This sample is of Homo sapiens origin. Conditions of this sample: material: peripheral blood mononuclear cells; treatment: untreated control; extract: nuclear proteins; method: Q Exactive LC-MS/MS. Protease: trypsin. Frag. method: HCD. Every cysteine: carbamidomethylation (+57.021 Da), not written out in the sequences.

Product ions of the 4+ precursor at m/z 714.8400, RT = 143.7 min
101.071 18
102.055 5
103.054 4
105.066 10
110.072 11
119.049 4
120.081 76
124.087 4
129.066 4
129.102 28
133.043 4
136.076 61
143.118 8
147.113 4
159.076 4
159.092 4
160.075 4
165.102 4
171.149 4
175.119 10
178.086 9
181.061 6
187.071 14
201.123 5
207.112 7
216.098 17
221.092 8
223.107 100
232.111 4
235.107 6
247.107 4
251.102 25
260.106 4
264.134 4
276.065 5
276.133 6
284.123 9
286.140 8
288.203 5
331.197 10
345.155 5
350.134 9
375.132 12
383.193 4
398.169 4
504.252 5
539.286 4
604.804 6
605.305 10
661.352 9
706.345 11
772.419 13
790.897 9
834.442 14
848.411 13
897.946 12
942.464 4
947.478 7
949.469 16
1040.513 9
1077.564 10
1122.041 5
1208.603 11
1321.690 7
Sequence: SYFSQYGEVVDCVIMKDKTTNQSR with an M+1 precursor - 90%
Modified residues: only the fixed ones
Formula: C122H191N33O42S2
Calculated monoisotopic mass: 2854.3266 Da
Cleavages seen: 17 of 23
Species: Homo sapiens
Precursor neutral mass: 2855.331 Da (M+1 peak)
Ions assigned: 223.107 a2, 120.081 imm(F), 136.076 imm(Y), 251.102 b2, 101.071 imm(Q), 216.098 internal-SQ, 949.469 y8, 187.071 internal-GE, 834.442 y7, 848.411 y14++, 897.946 y15++, 375.132 internal-VDC, 706.345 y6, 1208.603 y10, 605.305 y5, 331.197 internal-KTT, 1077.564 y9, 175.119 y1, 350.134 internal-YGE, 661.352 y11++, 790.897 y13++, 1040.513 y18++, 286.140 internal-GEV, 221.092 internal-YG, 1321.690 y11, 207.112 internal-FS-CO, 947.478 y16++, 604.804 y10++, 235.107 internal-FS, 276.065 internal-DC, 102.055 imm(E), 504.252 y4, 1122.041 y19++, 232.111 internal-CV-CO, 260.106 internal-CV, 133.043 imm(C(cam)), 159.076 internal-GE-CO, 398.169 b3, 539.286 y9++